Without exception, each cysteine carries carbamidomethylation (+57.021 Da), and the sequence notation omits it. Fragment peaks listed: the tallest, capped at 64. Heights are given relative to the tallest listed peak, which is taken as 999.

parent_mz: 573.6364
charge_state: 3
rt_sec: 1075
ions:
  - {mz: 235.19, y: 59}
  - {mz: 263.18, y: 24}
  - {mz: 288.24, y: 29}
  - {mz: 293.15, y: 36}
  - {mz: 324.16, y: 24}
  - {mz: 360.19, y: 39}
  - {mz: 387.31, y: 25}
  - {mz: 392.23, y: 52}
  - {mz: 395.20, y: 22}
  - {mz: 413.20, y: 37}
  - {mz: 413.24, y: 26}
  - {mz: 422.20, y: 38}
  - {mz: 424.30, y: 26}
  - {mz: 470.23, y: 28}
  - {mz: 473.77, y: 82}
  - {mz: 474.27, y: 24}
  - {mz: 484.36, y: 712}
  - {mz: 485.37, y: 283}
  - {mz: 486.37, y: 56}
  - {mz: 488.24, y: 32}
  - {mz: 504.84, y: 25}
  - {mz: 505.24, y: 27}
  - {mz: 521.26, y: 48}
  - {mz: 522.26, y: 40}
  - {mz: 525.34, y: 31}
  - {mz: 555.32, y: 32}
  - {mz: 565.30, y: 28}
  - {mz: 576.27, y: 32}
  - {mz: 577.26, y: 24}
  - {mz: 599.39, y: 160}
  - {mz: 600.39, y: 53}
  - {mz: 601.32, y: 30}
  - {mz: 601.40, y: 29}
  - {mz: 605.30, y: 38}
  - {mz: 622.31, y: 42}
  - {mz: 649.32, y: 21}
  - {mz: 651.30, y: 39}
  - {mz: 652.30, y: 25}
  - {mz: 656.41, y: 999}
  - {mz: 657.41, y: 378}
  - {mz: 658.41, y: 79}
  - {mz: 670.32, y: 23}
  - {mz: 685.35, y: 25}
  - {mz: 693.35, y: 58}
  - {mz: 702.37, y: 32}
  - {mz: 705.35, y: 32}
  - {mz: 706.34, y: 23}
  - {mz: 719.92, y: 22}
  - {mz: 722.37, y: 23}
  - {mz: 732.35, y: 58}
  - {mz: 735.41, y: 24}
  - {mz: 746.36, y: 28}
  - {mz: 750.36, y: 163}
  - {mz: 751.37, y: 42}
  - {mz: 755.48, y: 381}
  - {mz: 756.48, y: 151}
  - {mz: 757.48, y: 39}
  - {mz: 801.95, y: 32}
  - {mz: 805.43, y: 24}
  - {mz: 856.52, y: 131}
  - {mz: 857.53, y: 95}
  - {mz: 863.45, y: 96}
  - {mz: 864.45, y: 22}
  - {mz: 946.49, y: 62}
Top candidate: INELAVDITSEKSSGR, 90%
Modifications: none | Formula: C71H123N21O28 | Calculated mass: 1717.8846 Da | Cleavages seen: 3 of 15 | Protein match: T-complex protein 1 subunit eta (CCT7, P42943) | Location: 140-155 | Residues the ladder does not order: I1-L4, A5-D7, I8-T9, S10-R16
Identified fragments: y7 750.36 | b4 470.23 | b7 755.48 | y9-H2O 2+ 473.77 | y7 isotope 751.37 | b7 isotope 756.48

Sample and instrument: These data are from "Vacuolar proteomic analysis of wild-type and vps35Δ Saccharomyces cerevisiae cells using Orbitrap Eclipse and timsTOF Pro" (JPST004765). The sample was prepared from Saccharomyces cerevisiae. The sample: strain: BY4741; material: isolated vacuoles; genotype: vps35 deletion; time: stationary phase. Protease: trypsin. Expect fragment mass errors of up to 0.5 m/z.